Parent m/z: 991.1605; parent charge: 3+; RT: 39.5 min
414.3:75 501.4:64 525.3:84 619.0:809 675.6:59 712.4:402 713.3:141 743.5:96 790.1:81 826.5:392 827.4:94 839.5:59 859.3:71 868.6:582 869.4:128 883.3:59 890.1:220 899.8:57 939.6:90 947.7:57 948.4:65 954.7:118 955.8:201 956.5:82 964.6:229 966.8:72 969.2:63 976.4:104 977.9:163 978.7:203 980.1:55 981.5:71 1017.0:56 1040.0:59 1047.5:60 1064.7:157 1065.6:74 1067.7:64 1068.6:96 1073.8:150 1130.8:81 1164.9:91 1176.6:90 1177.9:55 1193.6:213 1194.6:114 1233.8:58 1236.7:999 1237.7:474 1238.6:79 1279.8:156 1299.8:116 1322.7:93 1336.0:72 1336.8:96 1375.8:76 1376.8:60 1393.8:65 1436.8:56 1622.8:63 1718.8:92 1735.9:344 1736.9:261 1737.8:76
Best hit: NWITESYVAETVDNIPAELNPNPLGSK [firm, 99%]
Chemical formula: C132H203N33O45; Error: -0.5 ppm; Share of listed intensity explained: 70%; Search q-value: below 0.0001; Measured neutral mass: 2970.460 Da
Peak assignments: b3 = 414.3; y5 = 501.4; y12++ = 619.0; y13++ = 675.6; y7 = 712.4; y15++ = 790.1; y8 = 826.5; y8 M+1 = 827.4; y16++ = 839.5; b15++ = 868.6; y17++ = 890.1; y9 = 939.6; y18++ = 954.7; b8-NH3 = 976.4; b18++ = 1017.0; b9-NH3 = 1047.5; b19-H2O++ or b9 = 1064.7; y10 = 1068.6; b19++ = 1073.8; b20++ = 1130.8; y22++ = 1164.9; b10-NH3 = 1176.6; b10 = 1193.6; b10 M+1 = 1194.6; y12 = 1236.7; y12 M+1 = 1237.7; y24++ = 1279.8; b12-H2O = 1375.8; b12 = 1393.8; b14 = 1622.8; b15-NH3 = 1718.8; b15 = 1735.9; b15 M+1 = 1736.9

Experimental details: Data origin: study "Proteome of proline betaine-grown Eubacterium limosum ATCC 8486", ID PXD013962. The sample comes from Eubacterium limosum. Experimental condition: strain: ATCC 8486; material: cells; medium: defined medium with 50 mM proline betaine; treatment: growth substrate proline betaine. Digestion: trypsin. The mass spectrometer was Orbitrap Fusion. Fragments were measured at unit resolution, so match them within 0.5 m/z.